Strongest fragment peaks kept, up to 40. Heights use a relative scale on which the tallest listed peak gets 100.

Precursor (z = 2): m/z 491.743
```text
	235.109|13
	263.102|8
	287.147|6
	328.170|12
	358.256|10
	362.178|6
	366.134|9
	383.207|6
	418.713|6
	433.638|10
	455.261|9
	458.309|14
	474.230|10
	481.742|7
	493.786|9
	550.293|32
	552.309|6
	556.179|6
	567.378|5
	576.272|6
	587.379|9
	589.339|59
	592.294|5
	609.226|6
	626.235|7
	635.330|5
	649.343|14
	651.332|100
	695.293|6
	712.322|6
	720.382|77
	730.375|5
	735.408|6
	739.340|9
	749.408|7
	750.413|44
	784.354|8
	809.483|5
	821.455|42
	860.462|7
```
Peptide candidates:
1) DFMMTLPK (confidence 90%)
Modified residues: none
Chemical formula: C44H71N9O12S2
Cleavages seen: 3 of 7
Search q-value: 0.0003
Neutral mass: 981.471 Da
Order not shown by the fragments: D1-F2, M4-T5, L6-K8
Marked peaks:
- 235.109: a2
- 263.102: b2
- 589.339: y5
- 626.235: b5
- 720.382: y6

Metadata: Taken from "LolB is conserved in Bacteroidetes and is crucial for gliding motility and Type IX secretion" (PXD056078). Sample organism: Flavobacterium johnsoniae. The digestion used trypsin. Run on timsTOF Pro.